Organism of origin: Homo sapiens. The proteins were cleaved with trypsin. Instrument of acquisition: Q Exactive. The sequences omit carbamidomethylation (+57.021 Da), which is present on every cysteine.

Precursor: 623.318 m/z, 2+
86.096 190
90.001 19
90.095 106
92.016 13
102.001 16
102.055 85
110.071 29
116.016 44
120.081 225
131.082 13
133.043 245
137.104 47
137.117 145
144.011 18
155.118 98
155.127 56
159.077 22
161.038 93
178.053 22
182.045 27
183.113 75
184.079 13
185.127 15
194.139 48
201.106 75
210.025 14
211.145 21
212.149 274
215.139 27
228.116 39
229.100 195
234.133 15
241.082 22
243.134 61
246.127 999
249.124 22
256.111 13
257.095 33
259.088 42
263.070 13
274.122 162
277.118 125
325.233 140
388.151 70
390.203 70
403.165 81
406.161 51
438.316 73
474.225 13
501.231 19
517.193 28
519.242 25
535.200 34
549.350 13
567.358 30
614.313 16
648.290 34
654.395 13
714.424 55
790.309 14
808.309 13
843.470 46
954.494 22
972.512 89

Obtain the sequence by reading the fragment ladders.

With m/z 623.318 and charge 2+, the precursor has a neutral mass of 1244.621 Da.

Beginning at water plus a proton (19.018), read the y ions from the C-terminus:
y1 155.127: +136.109 = K(+8.01)
y2 212.149: +57.022 = G
y3 325.233: +113.084 = L/I
y4 438.316: +113.083 = L/I
y5 567.358: +129.042 = E
y6 714.424: +147.066 = F
y7 843.470: +129.046 = E
y8 972.512: +129.042 = E
From the last y ion up to MH+: 273.12 = maybe C(+57.02) + L/I, or S + W; order not shown

Series: b; read from: N-terminus; start: a proton (1.007):
b2 274.122: +273.115 = maybe C(+57.02) + L/I, or S + W; order not shown
b3 403.165: +129.043 = E

So far the sequence reads <273.115>EEFELLGK(+8), with masses in place of the unread parts. I and L are not distinguished.

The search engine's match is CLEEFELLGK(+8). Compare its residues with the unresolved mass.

The gap of 273.115 is C(cam)L, calculated 273.115.
Calculated mass 1244.620 Da; observed 1244.621 Da.

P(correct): 0.99
Identified fragments:
246.127 a2
212.149 y2
133.043 a1
120.081 Imm-F
86.096 Imm-L/I
274.122 b2
137.117 y1-H2O
325.233 y3
277.118 int. EF
972.512 y8
102.055 Imm-E
403.165 b3
438.316 y4
390.203 int. FEL
388.151 int. EEF-H2O
243.134 int. LE
155.127 y1
714.424 y6
406.161 int. EEF
194.139 y2-H2O
843.470 y7
535.200 int. EEFE
567.358 y5
215.139 int. LE-CO
519.242 int. LEEF
249.124 int. EF-CO
954.494 y8-H2O
614.313 precursor-H2O++
790.309 b6-H2O
256.111 b2-H2O
549.350 y5-H2O